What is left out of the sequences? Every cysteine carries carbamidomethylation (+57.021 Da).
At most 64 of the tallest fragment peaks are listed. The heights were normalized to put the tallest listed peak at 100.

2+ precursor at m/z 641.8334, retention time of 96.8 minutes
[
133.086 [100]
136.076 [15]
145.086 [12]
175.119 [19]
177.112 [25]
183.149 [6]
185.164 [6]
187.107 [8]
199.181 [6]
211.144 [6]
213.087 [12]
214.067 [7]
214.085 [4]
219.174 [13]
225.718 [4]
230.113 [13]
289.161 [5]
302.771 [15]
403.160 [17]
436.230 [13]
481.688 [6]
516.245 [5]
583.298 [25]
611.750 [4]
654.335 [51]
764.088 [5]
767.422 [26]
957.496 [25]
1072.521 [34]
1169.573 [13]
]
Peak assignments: y1 +R at 175.119, y3 +GG at 289.161, y4 +F at 436.230, y5 +F at 583.298, y6 +A at 654.335, y7 +L at 767.422, y8 +W[Trp->Kynurenin] at 957.496, y9 +D at 1072.521, y10 +P at 1169.573, b2 +LP at 211.144, b4 +DW[Trp->Kynurenin] at 516.245, a2 at 183.149, internal PD at 213.087, internal PDW[Trp->Kynurenin] at 403.160
Assignment: LPDW[Trp->Kynurenin]LAFFGGR [0.90]
Modified residues: oxidation to kynurenine on W4; Mass error: +1.3 ppm; Cleavages seen: 9 of 10; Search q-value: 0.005; Residues the ladder does not order: none

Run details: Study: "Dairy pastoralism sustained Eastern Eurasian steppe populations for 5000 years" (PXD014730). Conditions of this sample: organism: Homo sapiens (ancient); material: dental calculus; extract: demineralized, SP3 protein extraction. The protein sample was treated with trypsin for digestion. Instrument: Q Exactive.